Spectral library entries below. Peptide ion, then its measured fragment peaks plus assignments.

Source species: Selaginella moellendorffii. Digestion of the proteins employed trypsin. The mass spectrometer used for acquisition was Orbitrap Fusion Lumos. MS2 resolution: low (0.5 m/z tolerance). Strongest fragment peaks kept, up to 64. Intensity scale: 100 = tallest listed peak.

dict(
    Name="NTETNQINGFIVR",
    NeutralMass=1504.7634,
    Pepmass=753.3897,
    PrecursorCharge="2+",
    x=[387.5, 534.5, 589.6, 591.5, 609.2, 615.8, 616.6, 623.8, 631.2, 637.7, 646.1, 653.4, 671.5, 687.5, 688.5, 696.7, 699.5, 705.6, 706.6, 708.6, 716.8, 722.8, 726.8, 730.8, 731.7, 732.8, 733.8, 734.8, 735.8, 736.6, 737.7, 738.7, 740.4, 741.4, 742.2, 743.4, 744.4, 745.0, 783.6, 784.5, 801.6, 818.8, 819.7, 821.5, 883.7, 898.6, 915.7, 946.8, 947.8, 949.6, 963.4, 970.8, 975.7, 1060.8, 1061.8, 1102.7, 1119.8, 1161.9, 1162.9, 1232.8, 1260.9, 1261.9, 1291.0, 1331.9],
    intensity=[21, 10, 23, 28, 32, 12, 10, 17, 20, 11, 22, 13, 14, 17, 29, 13, 11, 82, 22, 12, 10, 13, 15, 15, 12, 15, 12, 28, 69, 29, 20, 11, 11, 26, 18, 28, 100, 46, 14, 21, 21, 46, 17, 12, 15, 10, 15, 30, 24, 13, 59, 17, 14, 29, 20, 10, 11, 40, 18, 16, 12, 11, 15, 15],
    assignment=["y3", "y4", "", "y5", "", "", "", "", "", "", "y11++", "", "b6-NH3", "", "b6", "y12++", "", "y6", "y6 13C", "", "", "", "", "", "", "", "", "", "", "", "", "", "", "", "", "", "parent-H2O++", "", "b7-H2O", "b7-NH3", "b7", "y7", "y7 13C", "", "", "b8-NH3", "b8", "y8", "", "", "", "", "", "y9", "y9 13C", "b10-NH3", "b10", "y10", "y10 13C", "b11", "", "", "y11", "b12"]
)
Estimated confidence: very strong, 99%

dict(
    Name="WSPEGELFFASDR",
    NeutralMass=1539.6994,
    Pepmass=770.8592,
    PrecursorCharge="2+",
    x=[432.4, 448.4, 456.4, 473.4, 579.5, 580.5, 595.5, 603.5, 620.5, 625.6, 634.7, 649.1, 669.4, 673.6, 678.1, 680.4, 686.5, 688.9, 689.7, 694.6, 695.6, 697.5, 698.2, 700.6, 717.5, 734.5, 742.6, 743.6, 748.7, 752.8, 753.8, 762.3, 763.2, 799.6, 807.7, 830.7, 855.7, 856.7, 921.8, 922.7, 928.6, 943.8, 944.8, 945.7, 946.7, 962.7, 963.7, 984.7, 1041.7, 1042.8, 1056.9, 1068.8, 1069.8, 1093.8, 1141.8, 1164.8, 1170.8, 1182.9, 1183.9, 1267.9, 1268.9, 1280.0, 1296.9, 1297.9],
    intensity=[2, 3, 2, 2, 10, 3, 6, 2, 1, 2, 100, 2, 2, 2, 4, 2, 2, 4, 2, 9, 2, 14, 6, 2, 2, 2, 8, 3, 2, 2, 8, 13, 2, 2, 7, 2, 6, 2, 15, 4, 2, 5, 3, 3, 3, 5, 2, 2, 8, 3, 2, 9, 3, 2, 2, 1, 2, 6, 2, 12, 5, 2, 7, 3],
    assignment=["", "y4", "", "", "", "", "y5", "", "", "", "y11++", "", "", "", "y12++", "", "b6", "", "", "", "", "", "", "", "", "", "y6", "y6 13C", "", "", "", "parent-H2O++", "", "b7", "", "", "y7", "y7 13C", "", "", "", "", "", "", "b8", "", "", "", "y9", "y9 13C", "", "", "", "b9", "", "b10", "y10", "", "", "y11", "y11 13C", "", "", ""]
)
Estimated confidence: very strong, 99%

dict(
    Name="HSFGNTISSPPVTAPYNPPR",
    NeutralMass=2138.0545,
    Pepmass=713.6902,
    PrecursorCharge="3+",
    x=[372.4, 511.5, 520.5, 542.9, 600.5, 605.2, 607.8, 608.5, 613.1, 619.6, 620.5, 645.5, 646.6, 648.5, 649.1, 660.7, 663.6, 664.6, 669.8, 672.3, 680.8, 681.6, 687.6, 690.2, 691.2, 692.2, 693.3, 695.6, 696.5, 698.9, 699.6, 701.1, 702.2, 703.8, 704.7, 737.7, 743.6, 744.6, 745.5, 747.6, 748.6, 757.6, 761.1, 787.9, 801.6, 810.2, 814.6, 815.7, 816.7, 830.8, 844.6, 845.6, 886.3, 913.7, 915.7, 931.6, 932.6, 938.7, 996.9, 1040.9, 1041.8, 1069.8, 1125.7, 1126.9],
    intensity=[9, 13, 11, 22, 11, 100, 42, 15, 9, 14, 14, 12, 11, 11, 10, 13, 27, 20, 9, 12, 19, 23, 17, 78, 15, 18, 16, 33, 27, 42, 32, 34, 54, 33, 68, 9, 70, 24, 12, 21, 15, 10, 12, 12, 9, 14, 23, 10, 9, 9, 20, 9, 18, 23, 16, 51, 16, 10, 9, 18, 25, 21, 15, 10],
    assignment=["b3 or y6++", "", "", "", "", "y11++", "", "", "b12++", "", "", "", "", "y12++", "", "", "b13++", "", "", "", "", "", "", "b14-H2O++", "", "y13++", "", "", "", "b14++", "", "", "", "", "", "", "y6", "y6 13C", "", "b15++", "", "b7", "", "", "", "", "y7", "y7 13C", "", "", "b8", "b8 13C", "b17++", "", "y8", "b9", "b9 13C", "", "", "", "", "", "b11", "b11 13C"]
)
Estimated confidence: very strong, 99%

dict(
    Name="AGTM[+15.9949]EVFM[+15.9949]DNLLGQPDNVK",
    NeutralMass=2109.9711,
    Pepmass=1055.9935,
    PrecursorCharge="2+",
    x=[572.5, 573.4, 641.5, 683.6, 757.6, 758.6, 851.8, 852.9, 870.8, 871.7, 974.9, 983.5, 984.6, 992.4, 1014.7, 1015.8, 1016.7, 1017.9, 1021.7, 1024.4, 1025.3, 1026.2, 1031.1, 1038.9, 1039.8, 1097.9, 1099.0, 1169.8, 1213.0, 1213.9, 1223.8, 1224.9, 1225.8, 1241.8, 1242.8, 1243.8, 1260.9, 1274.0, 1319.9, 1329.0, 1337.0, 1337.9, 1338.9, 1354.9, 1355.9, 1356.9, 1360.0, 1361.0, 1395.1, 1472.0, 1475.9, 1477.1, 1506.1, 1507.0, 1508.0, 1509.0, 1522.0, 1523.0, 1524.0, 1525.0, 1540.0, 1541.0, 1542.0, 1608.2],
    intensity=[100, 32, 11, 9, 78, 45, 16, 9, 23, 18, 8, 30, 13, 8, 14, 28, 17, 8, 8, 57, 29, 10, 8, 36, 26, 15, 12, 9, 13, 12, 8, 11, 13, 12, 14, 14, 13, 9, 10, 9, 13, 20, 18, 26, 32, 15, 14, 18, 8, 8, 9, 11, 9, 35, 39, 19, 20, 25, 25, 8, 42, 71, 41, 8],
    assignment=["y5", "y5 13C", "", "y6-NH3", "y7", "y7 13C", "", "", "y8", "", "", "y9", "y9 13C", "y17++", "b9", "", "", "", "", "", "", "", "", "", "", "y10", "y10 13C", "", "y11", "y11 13C", "b11-H2O", "", "", "b11", "", "", "", "", "", "", "", "b12-NH3", "b12-NH3 13C", "b12", "", "", "y12", "", "", "", "", "", "", "y13", "y13 13C", "", "b14-H2O", "", "", "", "b14", "", "", ""]
)
Estimated confidence: very strong, 99%